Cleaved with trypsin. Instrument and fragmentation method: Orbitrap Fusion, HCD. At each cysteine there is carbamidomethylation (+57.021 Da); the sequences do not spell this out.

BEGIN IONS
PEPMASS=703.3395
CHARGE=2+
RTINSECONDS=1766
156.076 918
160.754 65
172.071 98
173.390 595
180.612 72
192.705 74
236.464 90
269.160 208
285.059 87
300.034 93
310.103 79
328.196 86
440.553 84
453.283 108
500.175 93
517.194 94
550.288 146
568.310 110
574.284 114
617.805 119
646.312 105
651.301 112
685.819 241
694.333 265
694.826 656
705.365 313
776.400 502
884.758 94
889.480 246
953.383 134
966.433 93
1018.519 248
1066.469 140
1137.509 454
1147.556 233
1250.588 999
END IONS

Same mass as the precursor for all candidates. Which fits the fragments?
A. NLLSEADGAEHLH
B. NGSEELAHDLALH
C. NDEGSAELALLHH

NGSEELAHDLALH (B). Matched b and y ion counts: 5 for A, 18 for B and 3 for C.

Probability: 0.99
Peak identities: 156.076 -> y1, 172.071 -> b2, 269.160 -> y2, 453.283 -> y4, 517.194 -> b5, 550.288 -> y5-H2O, 568.310 -> y5, 574.284 -> y10^2, 617.805 -> y11^2, 646.312 -> y12^2, 694.333 -> parent-H2O^2, 694.826 -> parent-NH3^2, 705.365 -> y6, 776.400 -> y7, 889.480 -> y8, 953.383 -> b9, 1018.519 -> y9, 1066.469 -> b10, 1137.509 -> b11, 1147.556 -> y10, 1250.588 -> b12